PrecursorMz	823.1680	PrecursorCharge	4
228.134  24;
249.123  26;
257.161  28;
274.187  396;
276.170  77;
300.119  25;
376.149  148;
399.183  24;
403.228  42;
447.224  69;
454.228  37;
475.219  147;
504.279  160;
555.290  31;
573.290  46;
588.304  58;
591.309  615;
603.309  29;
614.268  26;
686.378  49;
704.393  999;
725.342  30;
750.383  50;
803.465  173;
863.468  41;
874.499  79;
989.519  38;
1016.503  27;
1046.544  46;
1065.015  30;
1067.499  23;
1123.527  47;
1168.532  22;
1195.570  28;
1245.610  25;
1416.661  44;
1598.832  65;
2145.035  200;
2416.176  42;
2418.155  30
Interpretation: FKPDYVINTGSAGGFHPELNVGDAVISTEVR - 90%
Modifications: none
Elemental formula: C147H225N39O47
Error: +0.4 ppm
Matched intensity: 87%
Cleavages seen: 14 of 30
Taxon: Priestia megaterium
Observed mass: 3288.643 Da
Labelled peaks:
274.19 y2 +VR
403.23 y3 +E
504.28 y4 +T
591.31 y5 +S
704.39 y6 +I
803.47 y7 +V
874.50 y8 +A
989.52 y9 +D
1046.54 y10 +G
1598.83 y15
276.17 b2 +FK
750.38 b6
863.47 b7 +I
2145.04 b20
2416.18 b23 +VGD
257.16 y2-NH3
573.29 y5-H2O
686.38 y6-H2O
228.13 internal IN
376.15 internal PDY
454.23 internal PELN
475.22 internal PDYV
588.30 internal PDYVI

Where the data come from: The sample analysed here came from Priestia megaterium NBRC 15308 = ATCC 14581. Experimental condition: strain: NBRC 15308 (ATCC 14581). Proteolysis was carried out with trypsin. Acquired on Q Exactive.